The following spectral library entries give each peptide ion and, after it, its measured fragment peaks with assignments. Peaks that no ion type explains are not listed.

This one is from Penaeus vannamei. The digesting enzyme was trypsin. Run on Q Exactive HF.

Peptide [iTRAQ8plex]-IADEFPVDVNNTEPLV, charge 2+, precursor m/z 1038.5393
231.171 26 y2
328.223 78 y3
390.299 13 a1
411.221 4 int PVDV
418.294 100 b1
489.332 14 b2
604.360 34 b3
733.403 36 b4
880.471 64 b5
977.520 5 b6
1076.590 13 b7
1191.620 26 b8
1290.690 10 b9
1404.731 5 b10
Conf.: 0.99

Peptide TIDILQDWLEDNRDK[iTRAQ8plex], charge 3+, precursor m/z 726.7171
101.071 9 imm Q
102.055 3 imm E
159.091 8 imm W
187.144 100 a2
197.129 3 b2-H2O
201.125 17 int ID-CO
215.139 26 b2
229.118 14 int ID
242.149 5 int LQ
244.092 4 int QD
312.155 3 b3-H2O
330.166 50 b3
342.202 5 int IDI
357.177 5 int LQD
415.256 5 a4
418.747 11 y4++
425.239 3 b4-H2O
443.251 8 b4
451.315 22 y1
476.258 3 y5++
540.781 4 y6++
597.326 6 y7++
690.364 20 y8++
747.878 11 y9++
802.907 3 y10-H2O++
803.395 9 y10-NH3++
811.907 15 y10++
836.491 7 y4
868.450 16 y11++
924.991 3 y12++
951.517 3 y5
982.505 11 y13++
1080.554 4 y6
1193.648 4 y7
1494.748 3 y9
Conf.: 0.99